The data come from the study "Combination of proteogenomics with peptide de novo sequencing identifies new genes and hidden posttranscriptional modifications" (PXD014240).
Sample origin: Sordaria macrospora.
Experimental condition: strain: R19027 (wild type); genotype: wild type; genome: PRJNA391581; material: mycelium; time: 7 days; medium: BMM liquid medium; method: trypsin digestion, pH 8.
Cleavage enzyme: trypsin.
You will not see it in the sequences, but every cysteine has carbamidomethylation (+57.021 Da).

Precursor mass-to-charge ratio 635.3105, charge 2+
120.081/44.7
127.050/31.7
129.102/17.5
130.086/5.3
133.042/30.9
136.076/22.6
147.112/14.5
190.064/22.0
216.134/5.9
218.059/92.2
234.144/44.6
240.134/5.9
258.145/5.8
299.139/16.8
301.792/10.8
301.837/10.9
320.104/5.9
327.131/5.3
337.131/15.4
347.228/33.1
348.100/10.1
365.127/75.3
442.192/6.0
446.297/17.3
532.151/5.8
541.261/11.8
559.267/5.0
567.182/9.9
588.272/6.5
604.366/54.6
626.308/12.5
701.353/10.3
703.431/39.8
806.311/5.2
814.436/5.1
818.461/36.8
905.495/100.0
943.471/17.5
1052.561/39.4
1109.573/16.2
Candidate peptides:
1. CGFSDVGTVISK	secure
Chemical formula: C54H88N14O19S
Precursor error: -0.5 ppm
Intensity explained: 80%
Bond coverage: 10 of 11
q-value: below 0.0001
From protein: Phosphoribosylformylglycinamidine synthase (SMACR_03769, A0A8S8ZIR4)
Species: Sordaria macrospora
Measured neutral mass: 1268.606 Da
Order taken from the database: G7-T8
Labelled peaks: 120.081 (imm F), 129.102 (y1-H2O), 130.086 (y1-NH3), 133.042 (a1), 147.112 (y1), 190.064 (a2), 216.134 (y2-H2O), 218.059 (b2), 234.144 (y2), 240.134 (internal VGT-H2O), 258.145 (internal VGT), 337.131 (a3), 347.228 (y3), 365.127 (b3), 446.297 (y4), 567.182 (b5), 604.366 (y6), 626.308 (prec-H2O++), 703.431 (y7), 806.311 (b8-H2O), 818.461 (y8), 905.495 (y9), 1052.561 (y10), 1109.573 (y11)